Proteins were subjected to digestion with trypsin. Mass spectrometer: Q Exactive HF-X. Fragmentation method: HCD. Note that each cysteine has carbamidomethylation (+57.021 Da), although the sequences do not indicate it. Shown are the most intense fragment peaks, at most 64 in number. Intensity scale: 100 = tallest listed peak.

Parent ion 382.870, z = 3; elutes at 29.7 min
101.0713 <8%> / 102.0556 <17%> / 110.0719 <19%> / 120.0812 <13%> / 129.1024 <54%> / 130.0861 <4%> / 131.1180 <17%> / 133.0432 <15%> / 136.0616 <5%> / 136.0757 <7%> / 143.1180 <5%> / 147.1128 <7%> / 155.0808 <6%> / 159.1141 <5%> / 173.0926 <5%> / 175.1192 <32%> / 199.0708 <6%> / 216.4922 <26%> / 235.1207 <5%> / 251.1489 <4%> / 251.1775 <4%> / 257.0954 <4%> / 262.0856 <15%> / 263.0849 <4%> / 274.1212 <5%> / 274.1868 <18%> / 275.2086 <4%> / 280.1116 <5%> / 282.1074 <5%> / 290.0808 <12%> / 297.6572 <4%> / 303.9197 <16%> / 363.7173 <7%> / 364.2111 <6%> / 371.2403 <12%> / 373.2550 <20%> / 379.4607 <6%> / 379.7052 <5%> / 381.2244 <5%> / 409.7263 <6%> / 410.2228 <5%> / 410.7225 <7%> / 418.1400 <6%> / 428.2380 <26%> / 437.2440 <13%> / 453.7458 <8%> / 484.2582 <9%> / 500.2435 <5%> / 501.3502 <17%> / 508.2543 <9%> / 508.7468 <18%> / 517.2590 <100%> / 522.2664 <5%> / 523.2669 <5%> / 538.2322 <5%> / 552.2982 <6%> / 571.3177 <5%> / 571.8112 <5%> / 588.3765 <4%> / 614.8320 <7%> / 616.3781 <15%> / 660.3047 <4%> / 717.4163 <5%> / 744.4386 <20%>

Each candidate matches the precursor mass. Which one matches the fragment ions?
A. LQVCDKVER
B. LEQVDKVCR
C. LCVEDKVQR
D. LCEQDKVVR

Pick D, LCEQDKVVR.

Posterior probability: 99%
Assigned peaks: 101.0713 imm. Q | 102.0556 imm. E | 133.0432 imm. C(cam) | 175.1192 y_1 | 251.1775 y_4++ | 262.0856 CE-CO internal | 274.1212 b_2 | 274.1868 y_2 | 290.0808 CE internal | 363.7173 y_6-H2O++ | 364.2111 y_6-NH3++ | 373.2550 y_3 | 418.1400 CEQ internal | 428.2380 y_7-H2O++ | 437.2440 y_7++ | 501.3502 y_4 | 508.2543 y_8-H2O++ | 508.7468 y_8-NH3++ | 517.2590 y_8++ | 616.3781 y_5 | 744.4386 y_6